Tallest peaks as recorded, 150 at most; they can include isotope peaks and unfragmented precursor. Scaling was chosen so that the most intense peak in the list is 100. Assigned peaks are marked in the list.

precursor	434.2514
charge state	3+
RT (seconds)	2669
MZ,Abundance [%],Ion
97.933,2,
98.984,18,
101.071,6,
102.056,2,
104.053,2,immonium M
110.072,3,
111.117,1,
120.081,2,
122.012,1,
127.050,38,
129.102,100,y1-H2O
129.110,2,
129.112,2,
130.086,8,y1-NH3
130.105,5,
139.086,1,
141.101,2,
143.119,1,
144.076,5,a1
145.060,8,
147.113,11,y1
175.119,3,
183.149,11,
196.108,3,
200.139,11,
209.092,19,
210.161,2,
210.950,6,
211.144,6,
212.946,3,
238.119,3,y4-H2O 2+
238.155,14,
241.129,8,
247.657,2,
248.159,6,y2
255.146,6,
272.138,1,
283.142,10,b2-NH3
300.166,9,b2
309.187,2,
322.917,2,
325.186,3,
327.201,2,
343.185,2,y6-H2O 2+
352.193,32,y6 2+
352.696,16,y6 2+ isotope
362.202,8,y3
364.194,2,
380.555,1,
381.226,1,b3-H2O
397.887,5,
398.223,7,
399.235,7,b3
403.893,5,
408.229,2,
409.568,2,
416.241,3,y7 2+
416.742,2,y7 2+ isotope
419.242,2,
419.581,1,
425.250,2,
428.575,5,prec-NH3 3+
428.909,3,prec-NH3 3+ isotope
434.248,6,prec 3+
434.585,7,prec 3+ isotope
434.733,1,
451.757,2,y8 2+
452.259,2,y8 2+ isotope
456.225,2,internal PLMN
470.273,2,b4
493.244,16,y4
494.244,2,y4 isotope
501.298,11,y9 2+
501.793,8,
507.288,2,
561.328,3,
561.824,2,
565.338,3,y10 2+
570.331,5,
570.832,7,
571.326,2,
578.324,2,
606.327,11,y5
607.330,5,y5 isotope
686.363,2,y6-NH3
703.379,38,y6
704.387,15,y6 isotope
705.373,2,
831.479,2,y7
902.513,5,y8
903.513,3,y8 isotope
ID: [Carbamidomethyl]-NKVAKPLMNTK, 70%; or NK[Carbamidomethyl]VAKPLMNTK, 20%; or other, 10%
Neutral mass: 1299.732 Da

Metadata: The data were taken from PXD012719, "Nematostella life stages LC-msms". organism=Nematostella vectensis. The study compares proteomes, especially toxin abundances, across life stages of the sea anemone Nematostella vectensis. Unfertilized eggs (4 replicates) were re-run separately from other stages to avoid carry-over of abundant adult toxins, and one adult female sample was re-run for comparability with the earlier dataset. Protein cleavage by trypsin. Run on Q Exactive, fragmented with HCD.